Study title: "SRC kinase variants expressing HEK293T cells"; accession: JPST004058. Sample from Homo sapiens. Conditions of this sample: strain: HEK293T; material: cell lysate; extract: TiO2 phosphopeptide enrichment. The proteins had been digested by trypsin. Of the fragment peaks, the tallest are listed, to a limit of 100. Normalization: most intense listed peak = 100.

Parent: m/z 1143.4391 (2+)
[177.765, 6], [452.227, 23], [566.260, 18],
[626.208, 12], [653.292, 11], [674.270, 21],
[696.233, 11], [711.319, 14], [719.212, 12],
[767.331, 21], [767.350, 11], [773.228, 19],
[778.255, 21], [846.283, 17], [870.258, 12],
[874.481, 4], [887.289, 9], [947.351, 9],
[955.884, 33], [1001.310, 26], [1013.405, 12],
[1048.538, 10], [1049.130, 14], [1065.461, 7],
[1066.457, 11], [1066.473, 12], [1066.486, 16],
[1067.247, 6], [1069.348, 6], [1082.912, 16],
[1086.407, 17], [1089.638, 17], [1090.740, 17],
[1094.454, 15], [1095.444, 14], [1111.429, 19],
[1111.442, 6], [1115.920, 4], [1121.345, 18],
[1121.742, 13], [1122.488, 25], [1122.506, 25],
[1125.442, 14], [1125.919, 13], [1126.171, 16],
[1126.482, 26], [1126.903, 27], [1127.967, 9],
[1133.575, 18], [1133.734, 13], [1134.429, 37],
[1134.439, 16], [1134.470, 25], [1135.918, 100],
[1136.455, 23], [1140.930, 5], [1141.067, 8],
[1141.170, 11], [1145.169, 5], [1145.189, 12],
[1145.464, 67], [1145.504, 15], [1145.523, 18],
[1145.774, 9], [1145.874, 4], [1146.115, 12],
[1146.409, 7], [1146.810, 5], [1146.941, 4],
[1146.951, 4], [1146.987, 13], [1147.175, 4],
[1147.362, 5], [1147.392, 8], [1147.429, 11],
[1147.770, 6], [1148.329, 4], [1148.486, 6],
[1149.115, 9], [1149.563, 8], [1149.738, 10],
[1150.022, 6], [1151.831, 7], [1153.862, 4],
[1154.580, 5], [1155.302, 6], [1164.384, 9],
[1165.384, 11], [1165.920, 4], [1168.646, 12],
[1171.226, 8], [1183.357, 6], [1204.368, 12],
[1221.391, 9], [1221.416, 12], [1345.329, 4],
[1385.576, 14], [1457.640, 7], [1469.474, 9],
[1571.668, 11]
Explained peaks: 452.227: y4; 566.260: y6; 653.292: y7; 767.350: y9; 1065.461: y13; 1122.488: y14; 955.884: y21++; 1086.407: y24++; 773.228: b7; 887.289: b9; 1001.310: b10; 1164.384: b11; 1221.391: b12; 947.351: y21-NH3++; 870.258: b9-NH3; 1147.362: b11-NH3; 1204.368: b12-NH3; 1094.454: prec-H3PO4++; 1111.429: prec-CH4SO++; 1134.429: prec-H2O++; 1165.384: b11 M+1
Matches:
  NM(ox)GGPY(ph)GGGNYGPGGSGGSGGYGGR	high, 85%
Theoretical neutral mass: 2284.8593 Da
Mass error: +1.9 ppm
Share of listed intensity explained: 25%
Backbone bonds with an ion: 11 of 24
Protein match: Heterogeneous nuclear ribonucleoproteins A2/B1 (HNRNPA2B1, P22626)
Protein's organism: Homo sapiens